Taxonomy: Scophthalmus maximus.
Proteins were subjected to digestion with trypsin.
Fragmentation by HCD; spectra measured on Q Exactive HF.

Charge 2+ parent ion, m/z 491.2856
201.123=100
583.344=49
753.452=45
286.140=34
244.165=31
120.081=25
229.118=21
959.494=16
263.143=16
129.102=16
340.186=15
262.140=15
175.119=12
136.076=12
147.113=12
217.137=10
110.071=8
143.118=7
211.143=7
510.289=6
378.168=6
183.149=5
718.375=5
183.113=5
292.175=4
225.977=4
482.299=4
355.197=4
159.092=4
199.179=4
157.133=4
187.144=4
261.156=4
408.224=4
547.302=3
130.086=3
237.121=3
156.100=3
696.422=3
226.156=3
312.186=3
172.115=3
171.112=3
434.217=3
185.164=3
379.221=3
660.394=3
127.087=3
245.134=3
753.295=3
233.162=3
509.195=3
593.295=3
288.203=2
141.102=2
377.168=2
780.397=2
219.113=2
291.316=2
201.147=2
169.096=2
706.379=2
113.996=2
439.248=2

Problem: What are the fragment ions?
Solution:
129.102  y1-H2O
130.086  y1-NH3
143.118  int IG-CO
147.113  y1
171.112  int IG
183.149  int LP-CO
201.123  a2
211.143  int LP
226.156  y2-H2O
229.118  b2
244.165  y2
286.140  b3
292.175  y5²⁺
340.186  int PLE
355.197  y3-H2O
583.344  y5
696.422  y6
753.452  y7

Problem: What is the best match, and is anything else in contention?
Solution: DIGLPLEPK
Estimated confidence: 98%

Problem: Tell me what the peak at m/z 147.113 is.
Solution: mz=147.113; ion=y1; description=the last residue (K), charge 1+

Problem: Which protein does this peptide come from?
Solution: Endothelial differentiation-related factor 1-like (edf1, A0A2U9CI18), residues 136 to 144.